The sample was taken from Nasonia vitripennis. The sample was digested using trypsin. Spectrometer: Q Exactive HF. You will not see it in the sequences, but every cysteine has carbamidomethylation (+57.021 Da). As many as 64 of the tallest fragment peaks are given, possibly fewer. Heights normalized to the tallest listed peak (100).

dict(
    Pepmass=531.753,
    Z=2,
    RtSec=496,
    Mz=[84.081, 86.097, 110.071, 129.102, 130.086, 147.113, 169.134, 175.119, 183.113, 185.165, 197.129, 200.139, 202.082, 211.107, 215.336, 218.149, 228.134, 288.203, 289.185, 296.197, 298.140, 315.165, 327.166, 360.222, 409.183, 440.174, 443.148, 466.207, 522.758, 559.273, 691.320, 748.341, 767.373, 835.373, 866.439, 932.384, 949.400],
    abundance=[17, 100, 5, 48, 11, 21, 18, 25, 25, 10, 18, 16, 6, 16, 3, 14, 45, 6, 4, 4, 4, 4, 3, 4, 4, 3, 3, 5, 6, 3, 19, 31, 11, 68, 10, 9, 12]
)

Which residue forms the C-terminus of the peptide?
Lysine (K).

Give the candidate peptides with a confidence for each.
LNSGCGNAAAK
Match confidence: confident
Not ruled out: none close

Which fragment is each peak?
147.113 is y1; 218.149 is y2; 289.185 is y3; 360.222 is y4; 691.320 is y7; 748.341 is y8; 835.373 is y9; 228.134 is b2; 315.165 is b3; 129.102 is y1-H2O; 130.086 is y1-NH3; 409.183 is y9-H2O(2+); 932.384 is y10-NH3; 466.207 is y10-H2O(2+); 211.107 is b2-NH3; 298.140 is b3-NH3; 200.139 is a2; 202.082 is int NS; 84.081 is imm K-NH3; 86.097 is imm L/I

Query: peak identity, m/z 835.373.
The ion y9 gives the peak at m/z 835.373; it corresponds to the last 9 residues (SGCGNAAAK), charge 1+.